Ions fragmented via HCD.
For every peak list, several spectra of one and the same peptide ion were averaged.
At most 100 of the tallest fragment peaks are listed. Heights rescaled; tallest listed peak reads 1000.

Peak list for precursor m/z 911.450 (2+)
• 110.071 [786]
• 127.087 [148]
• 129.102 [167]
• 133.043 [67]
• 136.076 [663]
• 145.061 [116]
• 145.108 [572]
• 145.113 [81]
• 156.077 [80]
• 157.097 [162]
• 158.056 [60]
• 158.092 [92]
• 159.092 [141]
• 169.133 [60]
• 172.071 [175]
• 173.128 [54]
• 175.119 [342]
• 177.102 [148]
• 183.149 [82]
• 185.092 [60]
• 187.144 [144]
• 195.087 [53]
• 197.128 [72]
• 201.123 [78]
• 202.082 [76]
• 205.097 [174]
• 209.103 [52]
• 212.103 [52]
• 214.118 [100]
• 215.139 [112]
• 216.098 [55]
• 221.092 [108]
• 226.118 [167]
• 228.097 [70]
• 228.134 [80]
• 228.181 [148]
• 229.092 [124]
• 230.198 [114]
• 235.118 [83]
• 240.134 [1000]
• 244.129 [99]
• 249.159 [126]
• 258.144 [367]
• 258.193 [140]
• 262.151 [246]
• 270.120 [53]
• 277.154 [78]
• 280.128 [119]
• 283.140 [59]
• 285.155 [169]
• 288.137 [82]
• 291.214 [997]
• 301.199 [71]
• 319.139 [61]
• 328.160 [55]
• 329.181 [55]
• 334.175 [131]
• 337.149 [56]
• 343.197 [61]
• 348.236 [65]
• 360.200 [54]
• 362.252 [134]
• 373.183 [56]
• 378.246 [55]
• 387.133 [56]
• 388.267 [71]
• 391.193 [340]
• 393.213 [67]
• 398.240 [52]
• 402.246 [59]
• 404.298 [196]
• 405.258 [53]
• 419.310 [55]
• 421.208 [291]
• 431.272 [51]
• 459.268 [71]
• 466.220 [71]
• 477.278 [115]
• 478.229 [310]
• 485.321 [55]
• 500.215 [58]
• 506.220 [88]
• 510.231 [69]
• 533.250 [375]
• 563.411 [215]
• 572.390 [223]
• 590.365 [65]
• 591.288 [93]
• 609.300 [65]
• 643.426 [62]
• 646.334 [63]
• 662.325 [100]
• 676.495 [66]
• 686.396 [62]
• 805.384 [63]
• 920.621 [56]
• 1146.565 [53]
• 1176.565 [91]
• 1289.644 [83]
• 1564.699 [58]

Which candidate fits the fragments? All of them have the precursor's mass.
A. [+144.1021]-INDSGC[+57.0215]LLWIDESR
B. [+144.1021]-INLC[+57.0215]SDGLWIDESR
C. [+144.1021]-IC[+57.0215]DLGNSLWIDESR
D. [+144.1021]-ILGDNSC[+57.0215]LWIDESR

Choice C ([+144.1021]-IC[+57.0215]DLGNSLWIDESR).

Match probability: 0.99
Marked peaks:
- 133.043: imm C(cam)
- 145.108: tag ion
- 158.092: y1-NH3
- 159.092: imm W
- 175.119: y1
- 230.198: a1
- 258.193: b1
- 262.151: y2
- 373.183: y3-H2O
- 391.193: y3
- 506.220: y4
- 533.250: b3
- 646.334: b4
- 805.384: y6
- 1176.565: y10
- 1289.644: y11
- 1564.699: y13